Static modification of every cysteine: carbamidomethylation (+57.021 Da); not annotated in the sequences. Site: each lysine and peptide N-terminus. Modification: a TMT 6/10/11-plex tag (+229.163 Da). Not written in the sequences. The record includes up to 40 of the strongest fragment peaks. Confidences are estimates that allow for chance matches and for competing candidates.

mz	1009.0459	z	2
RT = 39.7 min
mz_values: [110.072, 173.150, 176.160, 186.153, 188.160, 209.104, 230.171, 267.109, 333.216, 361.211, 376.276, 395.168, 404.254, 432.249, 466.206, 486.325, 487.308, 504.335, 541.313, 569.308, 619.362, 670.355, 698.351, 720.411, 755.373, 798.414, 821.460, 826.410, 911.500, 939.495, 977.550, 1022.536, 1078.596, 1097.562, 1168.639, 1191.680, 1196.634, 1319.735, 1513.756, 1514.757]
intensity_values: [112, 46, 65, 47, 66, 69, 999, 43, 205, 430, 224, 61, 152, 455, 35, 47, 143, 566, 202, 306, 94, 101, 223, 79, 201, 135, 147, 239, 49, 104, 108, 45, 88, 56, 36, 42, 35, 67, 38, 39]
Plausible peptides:
1. MAHEGALTGVTTDQK (confidence 99%)
Elemental formula: C80[13C]8H147N21[15N]2O28S
Monoisotopic mass: 2016.0716 Da
Precursor mass error: +2.8 ppm
Share of listed intensity explained: 96%
Bond coverage: 14 of 14
Order taken from the database: none
Fragment ions:
y1: 376.276
y2: 504.335
y3: 619.362
y4: 720.411
y5: 821.460
y7: 977.550
y8: 1078.596
y9: 1191.680
y11: 1319.735
b1: 361.211
b2: 432.249
b3: 569.308
b4: 698.351
b5: 755.373
b6: 826.410
b7: 939.495
b9: 1097.562
b10: 1196.634
b13: 1513.756
y2-H2O: 486.325
y2-NH3: 487.308
b8-H2O: 1022.536
a1: 333.216
a2: 404.254
a3: 541.313
a4: 670.355
a6: 798.414
a7: 911.500
a10: 1168.639
internal AH: 209.104
internal HE: 267.109
internal AHEG: 395.168
imm H: 110.072
cleaved tag: 230.171
b13 isotope: 1514.757

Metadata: Sample source (organism): Mus musculus. Experimental condition: material: skeletal muscle. Protease used: trypsin. Which instrument? Q Exactive HF.